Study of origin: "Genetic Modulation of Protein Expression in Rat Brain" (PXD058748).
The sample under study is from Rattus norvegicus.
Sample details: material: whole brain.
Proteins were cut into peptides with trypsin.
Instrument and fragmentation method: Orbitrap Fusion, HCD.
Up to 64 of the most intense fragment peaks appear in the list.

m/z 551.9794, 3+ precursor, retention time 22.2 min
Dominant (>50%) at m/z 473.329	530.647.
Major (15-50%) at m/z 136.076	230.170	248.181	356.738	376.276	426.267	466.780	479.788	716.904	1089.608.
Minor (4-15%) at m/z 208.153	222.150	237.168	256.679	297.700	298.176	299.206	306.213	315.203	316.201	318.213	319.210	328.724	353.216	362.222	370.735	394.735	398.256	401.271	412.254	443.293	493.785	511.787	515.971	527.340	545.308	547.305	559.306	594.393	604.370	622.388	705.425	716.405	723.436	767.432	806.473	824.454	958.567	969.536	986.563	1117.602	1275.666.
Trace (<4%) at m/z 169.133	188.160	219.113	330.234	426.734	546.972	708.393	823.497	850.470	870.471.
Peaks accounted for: 136.076 = immonium Y | 222.150 = b2^2+ | 230.170 = intact tag | 237.168 = y2^2+ | 298.176 = int(PVT) | 362.222 = b5-NH3^2+ | 370.735 = b5^2+ | 376.276 = y1 | 426.267 = b2-NH3 | 443.293 = b2 | 473.329 = y2 | 530.647 = p-CH4SO^3+ | 604.370 = y3 | 622.388 = b4-NH3 | 723.436 = b5-NH3 | 767.432 = y4 | 823.497 = b6-CH4SO | 850.470 = y5-CH4SO | 870.471 = b6-NH3 | 986.563 = b7-CH4SO | 1117.602 = b8-CH4SO
Putative IDs:
1) [TMT6plex]-GRPVTM[Oxidation]YMPK[TMT6plex], probability 99%
Calculated mass: 1652.9148 Da
Precursor mass error: +0.9 ppm
Share of listed intensity explained: 48%
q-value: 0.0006
From protein: Echinoderm microtubule-associated protein-like 1 (Eml1, Q4V8C3)
Protein's organism: Rattus norvegicus
Neutral mass: 1652.916 Da